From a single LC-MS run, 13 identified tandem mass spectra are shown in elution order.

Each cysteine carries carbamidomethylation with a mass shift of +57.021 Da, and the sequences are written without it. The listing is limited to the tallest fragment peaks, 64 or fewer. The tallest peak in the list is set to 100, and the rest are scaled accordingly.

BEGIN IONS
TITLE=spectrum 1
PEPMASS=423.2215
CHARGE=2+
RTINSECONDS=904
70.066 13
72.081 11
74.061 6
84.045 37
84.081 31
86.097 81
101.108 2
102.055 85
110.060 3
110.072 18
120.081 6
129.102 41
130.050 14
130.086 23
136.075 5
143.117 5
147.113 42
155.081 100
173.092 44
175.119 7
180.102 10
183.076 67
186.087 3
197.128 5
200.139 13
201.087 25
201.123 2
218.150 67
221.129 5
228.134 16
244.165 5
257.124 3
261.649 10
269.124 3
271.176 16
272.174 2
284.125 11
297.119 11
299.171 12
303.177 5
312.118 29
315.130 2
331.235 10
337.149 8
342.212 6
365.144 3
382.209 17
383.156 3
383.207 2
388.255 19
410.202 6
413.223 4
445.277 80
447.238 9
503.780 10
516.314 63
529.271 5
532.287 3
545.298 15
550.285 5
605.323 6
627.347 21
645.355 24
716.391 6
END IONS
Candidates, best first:
1. EAEAGGIAK 99%
Share of listed intensity explained: 69% | Backbone bonds with an ion: 8 of 8 | Order not fixed by the main ion series: none
Marked peaks: 147.113 -> y1, 218.150 -> y2, 331.235 -> y3, 388.255 -> y4, 445.277 -> y5, 516.314 -> y6, 645.355 -> y7, 716.391 -> y8, 201.087 -> b2, 129.102 -> y1-H2O, 130.086 -> y1-NH3, 200.139 -> y2-H2O, 201.123 -> y2-NH3, 627.347 -> y7-H2O, 183.076 -> b2-H2O, 312.118 -> b3-H2O, 383.156 -> b4-H2O, 102.055 -> a1, 173.092 -> a2, 186.087 -> internal AGG, 228.134 -> internal GGI, 299.171 -> internal AGGI, 315.130 -> internal EAGG, 84.045 -> imm(E-H2O), 84.081 -> imm(K-NH3), 86.097 -> imm(L/I), 101.108 -> imm(K)

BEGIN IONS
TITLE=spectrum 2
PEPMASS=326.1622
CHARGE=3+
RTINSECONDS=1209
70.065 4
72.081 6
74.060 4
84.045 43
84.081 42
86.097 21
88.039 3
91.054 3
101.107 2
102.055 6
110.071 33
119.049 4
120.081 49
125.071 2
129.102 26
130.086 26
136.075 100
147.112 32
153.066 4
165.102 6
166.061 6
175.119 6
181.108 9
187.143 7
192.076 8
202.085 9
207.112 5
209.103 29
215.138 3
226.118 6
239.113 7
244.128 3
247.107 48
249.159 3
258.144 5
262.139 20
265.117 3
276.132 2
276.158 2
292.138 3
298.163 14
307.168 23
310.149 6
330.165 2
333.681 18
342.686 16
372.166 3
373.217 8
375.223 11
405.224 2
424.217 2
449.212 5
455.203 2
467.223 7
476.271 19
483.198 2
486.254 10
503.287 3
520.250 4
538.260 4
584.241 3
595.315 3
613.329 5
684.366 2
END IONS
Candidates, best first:
1. EYAHTLDK 99%
Share of listed intensity explained: 72% | Backbone bonds with an ion: 7 of 7 | Order not fixed by the main ion series: none
Marked peaks: 147.112 -> y1, 74.060 -> y1++, 262.139 -> y2, 375.223 -> y3, 476.271 -> y4, 613.329 -> y5, 307.168 -> y5++, 684.366 -> y6, 342.686 -> y6++, 424.217 -> y7++, 129.102 -> y1-H2O, 130.086 -> y1-NH3, 244.128 -> y2-H2O, 595.315 -> y5-H2O, 298.163 -> y5-H2O++, 333.681 -> y6-H2O++, 483.198 -> b4-H2O, 584.241 -> b5-H2O, 102.055 -> a1, 265.117 -> a2, 181.108 -> internal AH-CO, 187.143 -> internal TL-CO, 209.103 -> internal AH, 215.138 -> internal TL, 239.113 -> internal HT, 292.138 -> internal AHT-H2O, 310.149 -> internal AHT, 330.165 -> internal TLD, 372.166 -> internal YAH, 467.223 -> internal HTLD, 84.045 -> imm(E-H2O), 84.081 -> imm(K-NH3), 86.097 -> imm(L/I), 88.039 -> imm(D), 101.107 -> imm(K), 110.071 -> imm(H), 136.075 -> imm(Y)

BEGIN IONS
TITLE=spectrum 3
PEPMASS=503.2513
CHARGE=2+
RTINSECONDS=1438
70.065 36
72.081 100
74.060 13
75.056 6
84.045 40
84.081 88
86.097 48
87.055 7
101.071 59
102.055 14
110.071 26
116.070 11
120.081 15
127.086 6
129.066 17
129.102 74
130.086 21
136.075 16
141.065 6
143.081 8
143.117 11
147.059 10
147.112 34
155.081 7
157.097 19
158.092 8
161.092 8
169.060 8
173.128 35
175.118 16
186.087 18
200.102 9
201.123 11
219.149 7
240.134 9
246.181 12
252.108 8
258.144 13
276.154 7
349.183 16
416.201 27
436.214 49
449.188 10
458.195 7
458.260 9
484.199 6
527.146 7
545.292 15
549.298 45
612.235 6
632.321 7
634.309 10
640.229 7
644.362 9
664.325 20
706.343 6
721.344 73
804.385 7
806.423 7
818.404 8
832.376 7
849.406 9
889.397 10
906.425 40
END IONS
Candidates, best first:
1. VGQGDLSSSR 99%
Share of listed intensity explained: 57% | Backbone bonds with an ion: 8 of 9 | Order not fixed by the main ion series: none
Marked peaks: 175.118 -> y1, 349.183 -> y3, 436.214 -> y4, 549.298 -> y5, 664.325 -> y6, 721.344 -> y7, 849.406 -> y8, 906.425 -> y9, 157.097 -> b2, 158.092 -> y1-NH3, 832.376 -> y8-NH3, 416.201 -> y8-H2O++, 889.397 -> y9-NH3, 129.102 -> a2, 173.128 -> internal LS-CO, 186.087 -> internal GQ, 201.123 -> internal LS, 72.081 -> imm(V), 84.045 -> imm(Q-NH3), 86.097 -> imm(L/I), 101.071 -> imm(Q)

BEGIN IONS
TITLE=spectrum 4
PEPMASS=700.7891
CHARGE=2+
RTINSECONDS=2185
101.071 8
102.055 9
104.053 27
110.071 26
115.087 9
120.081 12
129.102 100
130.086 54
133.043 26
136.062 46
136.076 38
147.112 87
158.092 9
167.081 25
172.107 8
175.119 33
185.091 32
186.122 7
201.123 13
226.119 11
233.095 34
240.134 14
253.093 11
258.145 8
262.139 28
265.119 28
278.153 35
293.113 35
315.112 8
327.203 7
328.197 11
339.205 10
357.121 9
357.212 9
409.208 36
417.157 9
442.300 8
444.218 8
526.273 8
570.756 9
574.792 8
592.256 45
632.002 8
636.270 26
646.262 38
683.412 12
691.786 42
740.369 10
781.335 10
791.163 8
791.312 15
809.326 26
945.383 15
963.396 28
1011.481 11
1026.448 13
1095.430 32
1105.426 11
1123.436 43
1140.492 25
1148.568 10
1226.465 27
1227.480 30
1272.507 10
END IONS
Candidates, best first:
1. EMNDRYPGCMK 99%
Share of listed intensity explained: 57% | Backbone bonds with an ion: 8 of 10 | Order not fixed by the main ion series: D4-R5, P7-G8
Marked peaks: 147.112 -> y1, 278.153 -> y2, 592.256 -> y5, 1026.448 -> y8, 1140.492 -> y9, 570.756 -> y9++, 636.270 -> y10++, 646.262 -> b5, 809.326 -> b6, 963.396 -> b8, 1123.436 -> b9, 129.102 -> y1-H2O, 130.086 -> y1-NH3, 357.121 -> b3-H2O, 791.312 -> b6-H2O, 945.383 -> b8-H2O, 1105.426 -> b9-H2O, 102.055 -> a1, 233.095 -> a2, 781.335 -> a6, 1095.430 -> a9, 691.786 -> precursor-H2O++, 315.112 -> internal PGC, 104.053 -> imm(M), 133.043 -> imm(C(cam)), 136.076 -> imm(Y)

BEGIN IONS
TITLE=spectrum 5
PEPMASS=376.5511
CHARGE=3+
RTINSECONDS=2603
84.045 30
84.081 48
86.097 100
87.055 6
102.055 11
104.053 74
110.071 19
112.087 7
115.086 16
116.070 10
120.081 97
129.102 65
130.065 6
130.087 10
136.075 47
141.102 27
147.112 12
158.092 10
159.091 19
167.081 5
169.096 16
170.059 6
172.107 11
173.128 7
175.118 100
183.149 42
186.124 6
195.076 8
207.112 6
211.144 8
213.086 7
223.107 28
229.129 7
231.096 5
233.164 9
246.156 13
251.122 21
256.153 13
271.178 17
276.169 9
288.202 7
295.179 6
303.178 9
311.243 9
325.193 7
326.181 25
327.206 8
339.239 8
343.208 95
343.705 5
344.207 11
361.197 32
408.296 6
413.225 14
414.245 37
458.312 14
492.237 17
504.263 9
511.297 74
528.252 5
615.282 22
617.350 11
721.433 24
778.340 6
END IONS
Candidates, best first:
1. MFKPIPAPAR 99%
Share of listed intensity explained: 63% | Backbone bonds with an ion: 7 of 9 | Order not fixed by the main ion series: M1-K3
Marked peaks: 175.118 -> y1, 246.156 -> y2, 343.208 -> y3, 172.107 -> y3++, 414.245 -> y4, 511.297 -> y5, 256.153 -> y5++, 721.433 -> y7, 504.263 -> b4, 617.350 -> b5, 158.092 -> y1-NH3, 229.129 -> y2-NH3, 326.181 -> y3-NH3, 251.122 -> a2, 141.102 -> internal PA-CO, 169.096 -> internal PA, 183.149 -> internal PI-CO, 211.144 -> internal PI, 276.169 -> internal FK, 339.239 -> internal KPI, 84.081 -> imm(K-NH3), 86.097 -> imm(L/I), 104.053 -> imm(M), 112.087 -> imm(R-NH3), 120.081 -> imm(F)

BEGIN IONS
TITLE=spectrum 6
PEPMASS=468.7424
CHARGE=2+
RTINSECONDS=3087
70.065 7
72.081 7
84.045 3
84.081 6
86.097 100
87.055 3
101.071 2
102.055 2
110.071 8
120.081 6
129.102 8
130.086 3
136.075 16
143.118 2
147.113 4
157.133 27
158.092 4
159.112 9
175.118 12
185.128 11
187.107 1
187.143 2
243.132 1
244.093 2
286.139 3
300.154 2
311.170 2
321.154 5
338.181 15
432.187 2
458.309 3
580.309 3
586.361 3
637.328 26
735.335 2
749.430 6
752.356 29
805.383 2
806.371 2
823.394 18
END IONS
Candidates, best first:
1. LADGIEYR 99%
Share of listed intensity explained: 78% | Backbone bonds with an ion: 6 of 7 | Order not fixed by the main ion series: I5-E6
Marked peaks: 175.118 -> y1, 338.181 -> y2, 580.309 -> y4, 637.328 -> y5, 752.356 -> y6, 823.394 -> y7, 185.128 -> b2, 300.154 -> b3, 158.092 -> y1-NH3, 321.154 -> y2-NH3, 735.335 -> y6-NH3, 805.383 -> y7-H2O, 806.371 -> y7-NH3, 157.133 -> a2, 243.132 -> internal IE, 244.093 -> internal ADG, 286.139 -> internal DGI, 84.045 -> imm(E-H2O), 86.097 -> imm(L/I), 102.055 -> imm(E), 136.075 -> imm(Y)

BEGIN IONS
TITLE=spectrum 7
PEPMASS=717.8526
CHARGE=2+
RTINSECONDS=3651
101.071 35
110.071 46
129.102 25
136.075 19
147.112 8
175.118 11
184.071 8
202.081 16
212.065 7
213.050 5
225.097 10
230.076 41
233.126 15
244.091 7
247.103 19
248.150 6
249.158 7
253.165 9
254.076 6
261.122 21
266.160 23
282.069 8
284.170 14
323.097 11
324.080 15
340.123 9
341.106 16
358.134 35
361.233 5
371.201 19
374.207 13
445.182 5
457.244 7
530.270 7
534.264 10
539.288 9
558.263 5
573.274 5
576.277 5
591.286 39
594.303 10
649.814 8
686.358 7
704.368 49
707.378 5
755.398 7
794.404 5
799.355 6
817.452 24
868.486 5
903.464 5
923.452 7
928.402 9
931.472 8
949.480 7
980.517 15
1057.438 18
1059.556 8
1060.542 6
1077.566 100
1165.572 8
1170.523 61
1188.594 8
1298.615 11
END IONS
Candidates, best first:
1. NDQPYILGYSHK 99%
Share of listed intensity explained: 66% | Backbone bonds with an ion: 10 of 11 | Order not fixed by the main ion series: N1-D2
Marked peaks: 147.112 -> y1, 284.170 -> y2, 371.201 -> y3, 534.264 -> y4, 591.286 -> y5, 704.368 -> y6, 817.452 -> y7, 980.517 -> y8, 1077.566 -> y9, 539.288 -> y9++, 230.076 -> b2, 358.134 -> b3, 129.102 -> y1-H2O, 573.274 -> y5-H2O, 686.358 -> y6-H2O, 1059.556 -> y9-H2O, 1060.542 -> y9-NH3, 1188.594 -> y10-NH3, 212.065 -> b2-H2O, 213.050 -> b2-NH3, 340.123 -> b3-H2O, 341.106 -> b3-NH3, 202.081 -> a2, 225.097 -> internal SH, 233.126 -> internal PY-CO, 244.091 -> internal DQ, 261.122 -> internal PY, 374.207 -> internal PYI, 445.182 -> internal GYSH, 101.071 -> imm(Q), 110.071 -> imm(H), 136.075 -> imm(Y)
Looks chimeric with: HKLEEYAQMMR/2 at m/z 718.34, with 175.118 -> y1, 266.160 -> b2, 799.355 -> y6, 928.402 -> y7, 1057.438 -> y8, 1170.523 -> y9, 1298.615 -> y10

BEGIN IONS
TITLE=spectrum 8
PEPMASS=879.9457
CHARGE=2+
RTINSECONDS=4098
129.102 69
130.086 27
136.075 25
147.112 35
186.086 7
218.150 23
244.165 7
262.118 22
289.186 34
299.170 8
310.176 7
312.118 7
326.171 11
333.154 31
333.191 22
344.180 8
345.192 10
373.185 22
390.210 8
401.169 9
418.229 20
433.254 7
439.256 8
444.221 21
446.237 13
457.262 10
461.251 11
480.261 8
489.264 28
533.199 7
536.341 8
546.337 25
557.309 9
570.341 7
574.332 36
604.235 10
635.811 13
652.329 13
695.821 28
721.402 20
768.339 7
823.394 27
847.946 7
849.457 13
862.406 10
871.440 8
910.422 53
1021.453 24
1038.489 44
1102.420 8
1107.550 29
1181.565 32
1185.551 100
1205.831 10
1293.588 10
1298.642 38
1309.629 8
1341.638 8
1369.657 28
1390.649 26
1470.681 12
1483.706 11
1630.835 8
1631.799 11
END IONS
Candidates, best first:
1. KFNALFQSGNYAEAAK 99%
Share of listed intensity explained: 75% | Backbone bonds with an ion: 13 of 15 | Order not fixed by the main ion series: K1-F2, G9-N10
Marked peaks: 147.112 -> y1, 218.150 -> y2, 289.186 -> y3, 418.229 -> y4, 489.264 -> y5, 652.329 -> y6, 823.394 -> y8, 910.422 -> y9, 1038.489 -> y10, 1185.551 -> y11, 1298.642 -> y12, 1369.657 -> y13, 1483.706 -> y14, 390.210 -> b3, 461.251 -> b4, 574.332 -> b5, 721.402 -> b6, 849.457 -> b7, 1107.550 -> b10, 635.811 -> b11++, 1341.638 -> b12, 1470.681 -> b13, 129.102 -> y1-H2O, 130.086 -> y1-NH3, 1021.453 -> y10-NH3, 373.185 -> b3-NH3, 444.221 -> b4-NH3, 557.309 -> b5-NH3, 433.254 -> a4, 546.337 -> a5, 871.440 -> precursor-NH3++, 186.086 -> internal NA, 262.118 -> internal FN, 299.170 -> internal NAL, 333.154 -> internal FNA, 446.237 -> internal FNAL, 136.075 -> imm(Y)

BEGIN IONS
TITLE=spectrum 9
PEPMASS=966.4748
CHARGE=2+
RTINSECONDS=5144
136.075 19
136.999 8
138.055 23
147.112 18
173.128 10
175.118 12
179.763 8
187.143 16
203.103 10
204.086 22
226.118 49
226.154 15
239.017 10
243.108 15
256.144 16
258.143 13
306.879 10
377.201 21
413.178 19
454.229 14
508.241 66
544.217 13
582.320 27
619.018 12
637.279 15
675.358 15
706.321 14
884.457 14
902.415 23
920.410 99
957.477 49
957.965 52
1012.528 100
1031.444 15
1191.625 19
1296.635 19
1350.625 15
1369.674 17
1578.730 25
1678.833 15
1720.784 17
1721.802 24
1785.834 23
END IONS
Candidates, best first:
1. KPQLDTSIEPWEMTEK 99%
Share of listed intensity explained: 66% | Backbone bonds with an ion: 9 of 15 | Order not fixed by the main ion series: L4-D5, T6-E9, P10-W11, T14-E15
Marked peaks: 147.112 -> y1, 377.201 -> y3, 508.241 -> y4, 637.279 -> y5, 920.410 -> y7, 1350.625 -> y11, 1578.730 -> y13, 902.415 -> y15++, 226.154 -> b2, 582.320 -> b5, 1012.528 -> b9, 1785.834 -> b15, 258.143 -> y2-H2O, 1031.444 -> y8-H2O, 957.477 -> precursor-H2O++, 957.965 -> precursor-NH3++, 226.118 -> internal PQ, 413.178 -> internal EPW, 454.229 -> internal PQLD, 544.217 -> internal PWEM

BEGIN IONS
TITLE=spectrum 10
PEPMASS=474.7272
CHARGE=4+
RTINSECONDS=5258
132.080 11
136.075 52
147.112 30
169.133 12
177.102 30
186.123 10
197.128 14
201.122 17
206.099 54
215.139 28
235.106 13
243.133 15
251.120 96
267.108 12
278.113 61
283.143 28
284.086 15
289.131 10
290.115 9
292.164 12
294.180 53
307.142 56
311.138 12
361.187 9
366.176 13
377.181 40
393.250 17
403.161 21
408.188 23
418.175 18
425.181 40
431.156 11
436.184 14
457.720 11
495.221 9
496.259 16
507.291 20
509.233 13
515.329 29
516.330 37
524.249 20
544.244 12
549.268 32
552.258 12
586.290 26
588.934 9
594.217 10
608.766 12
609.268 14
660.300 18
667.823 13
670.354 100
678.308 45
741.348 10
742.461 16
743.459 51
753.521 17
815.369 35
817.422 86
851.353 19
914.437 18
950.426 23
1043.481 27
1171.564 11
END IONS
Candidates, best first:
1. IEGDFYKEVHELECK 99%
Share of listed intensity explained: 34% | Backbone bonds with an ion: 11 of 14 | Order not fixed by the main ion series: I1-E2, G3-F5
Marked peaks: 147.112 -> y1, 307.142 -> y2, 436.184 -> y3, 549.268 -> y4, 678.308 -> y5, 815.369 -> y6, 408.188 -> y6++, 914.437 -> y7, 457.720 -> y7++, 1043.481 -> y8, 1171.564 -> y9, 586.290 -> y9++, 667.823 -> y10++, 243.133 -> b2, 289.131 -> y2-H2O, 290.115 -> y2-NH3, 418.175 -> y3-H2O, 660.300 -> y5-H2O, 215.139 -> a2, 366.176 -> internal EVH, 403.161 -> internal LEC, 495.221 -> internal EVHE, 509.233 -> internal HELE, 136.075 -> imm(Y)
Looks chimeric with: MFYNVFK/2 at m/z 474.74, with 294.180 -> y2, 393.250 -> y3, 507.291 -> y4, 670.354 -> y5, 817.422 -> y6

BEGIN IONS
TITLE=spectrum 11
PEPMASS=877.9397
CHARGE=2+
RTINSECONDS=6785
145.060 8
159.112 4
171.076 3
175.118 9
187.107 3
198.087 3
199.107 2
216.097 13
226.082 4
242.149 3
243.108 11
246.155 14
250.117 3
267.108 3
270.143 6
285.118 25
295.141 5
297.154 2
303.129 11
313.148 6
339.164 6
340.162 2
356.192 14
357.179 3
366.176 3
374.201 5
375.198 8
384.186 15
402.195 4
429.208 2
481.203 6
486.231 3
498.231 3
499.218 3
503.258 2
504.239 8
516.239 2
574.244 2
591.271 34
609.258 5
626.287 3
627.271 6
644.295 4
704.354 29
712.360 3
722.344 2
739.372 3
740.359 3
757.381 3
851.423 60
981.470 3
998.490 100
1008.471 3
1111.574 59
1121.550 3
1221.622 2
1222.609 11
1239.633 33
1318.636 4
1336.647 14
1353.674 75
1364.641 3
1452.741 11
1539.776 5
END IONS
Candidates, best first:
1. SGASVNQLFFLSEEAR 99%
Share of listed intensity explained: 90% | Backbone bonds with an ion: 14 of 15 | Order not fixed by the main ion series: S1-G2
Marked peaks: 175.118 -> y1, 246.155 -> y2, 375.198 -> y3, 504.239 -> y4, 591.271 -> y5, 704.354 -> y6, 851.423 -> y7, 998.490 -> y8, 1111.574 -> y9, 1239.633 -> y10, 1353.674 -> y11, 1452.741 -> y12, 1539.776 -> y13, 145.060 -> b2, 216.097 -> b3, 303.129 -> b4, 402.195 -> b5, 516.239 -> b6, 644.295 -> b7, 757.381 -> b8, 486.231 -> y4-H2O, 574.244 -> y5-NH3, 981.470 -> y8-NH3, 1221.622 -> y10-H2O, 1222.609 -> y10-NH3, 1336.647 -> y11-NH3, 198.087 -> b3-H2O, 285.118 -> b4-H2O, 384.186 -> b5-H2O, 498.231 -> b6-H2O, 499.218 -> b6-NH3, 626.287 -> b7-H2O, 627.271 -> b7-NH3, 739.372 -> b8-H2O, 740.359 -> b8-NH3, 374.201 -> a5, 159.112 -> internal SV-CO, 187.107 -> internal SV, 242.149 -> internal QL, 243.108 -> internal NQ, 295.141 -> internal FF, 356.192 -> internal NQL, 429.208 -> internal SVNQ, 503.258 -> internal NQLF

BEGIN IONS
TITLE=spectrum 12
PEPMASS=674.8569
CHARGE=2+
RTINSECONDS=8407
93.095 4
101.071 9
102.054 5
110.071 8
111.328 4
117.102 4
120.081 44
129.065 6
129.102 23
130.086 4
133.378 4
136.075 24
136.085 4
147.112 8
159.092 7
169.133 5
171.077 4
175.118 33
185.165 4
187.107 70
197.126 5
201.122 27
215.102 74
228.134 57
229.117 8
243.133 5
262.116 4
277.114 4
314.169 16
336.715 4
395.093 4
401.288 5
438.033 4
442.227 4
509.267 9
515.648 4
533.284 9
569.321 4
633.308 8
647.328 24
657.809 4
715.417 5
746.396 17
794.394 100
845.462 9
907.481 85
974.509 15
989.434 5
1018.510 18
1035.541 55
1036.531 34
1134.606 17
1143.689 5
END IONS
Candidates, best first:
1. DVVQIFNNMLR 99%
Share of listed intensity explained: 67% | Backbone bonds with an ion: 7 of 10 | Order not fixed by the main ion series: D1-V2, N8-L10
Marked peaks: 175.118 -> y1, 533.284 -> y4, 647.328 -> y5, 794.394 -> y6, 907.481 -> y7, 1035.541 -> y8, 1134.606 -> y9, 215.102 -> b2, 314.169 -> b3, 442.227 -> b4, 1018.510 -> y8-NH3, 187.107 -> a2, 228.134 -> internal VQ, 262.116 -> internal FN, 101.071 -> imm(Q), 120.081 -> imm(F)

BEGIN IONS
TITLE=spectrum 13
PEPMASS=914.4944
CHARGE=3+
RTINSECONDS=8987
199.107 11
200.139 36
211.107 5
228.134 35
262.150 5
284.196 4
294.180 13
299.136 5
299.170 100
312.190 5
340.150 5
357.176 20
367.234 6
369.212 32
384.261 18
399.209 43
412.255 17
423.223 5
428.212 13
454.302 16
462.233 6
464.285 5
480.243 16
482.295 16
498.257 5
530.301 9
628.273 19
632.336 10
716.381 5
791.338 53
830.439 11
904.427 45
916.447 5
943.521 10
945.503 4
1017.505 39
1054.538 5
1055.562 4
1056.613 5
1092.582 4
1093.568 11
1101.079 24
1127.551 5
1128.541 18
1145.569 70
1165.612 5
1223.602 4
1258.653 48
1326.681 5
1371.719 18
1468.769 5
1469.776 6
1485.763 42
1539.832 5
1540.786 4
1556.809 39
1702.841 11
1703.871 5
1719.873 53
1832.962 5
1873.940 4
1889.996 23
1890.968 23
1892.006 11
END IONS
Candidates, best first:
1. AINIEPTLGIYANLIQLIYNDHSR 99%
Share of listed intensity explained: 81% | Backbone bonds with an ion: 17 of 23 | Order not fixed by the main ion series: A1-N3, P6-L8, N20-D21, S23-R24
Marked peaks: 262.150 -> y2, 399.209 -> y3, 628.273 -> y5, 791.338 -> y6, 904.427 -> y7, 1017.505 -> y8, 1145.569 -> y9, 1258.653 -> y10, 1371.719 -> y11, 1485.763 -> y12, 1556.809 -> y13, 1719.873 -> y14, 1832.962 -> y15, 1889.996 -> y16, 945.503 -> y16++, 1101.079 -> y19++, 1165.612 -> y20++, 299.170 -> b3, 412.255 -> b4, 1127.551 -> y9-H2O, 1128.541 -> y9-NH3, 1468.769 -> y12-NH3, 1702.841 -> y14-NH3, 1092.582 -> y19-NH3++, 384.261 -> a4, 199.107 -> internal PT, 200.139 -> internal IN-CO, 228.134 -> internal IN, 284.196 -> internal LGI, 294.180 -> internal PTL-H2O, 312.190 -> internal PTL, 357.176 -> internal NIE, 369.212 -> internal PTLG, 462.233 -> internal IYAN, 482.295 -> internal PTLGI, 1469.776 -> y12-NH3 isotope

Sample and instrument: The sample derives from Mytilus edulis. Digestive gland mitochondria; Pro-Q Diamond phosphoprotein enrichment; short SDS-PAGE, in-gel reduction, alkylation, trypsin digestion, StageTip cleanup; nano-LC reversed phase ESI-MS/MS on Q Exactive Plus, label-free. The sample was digested using trypsin.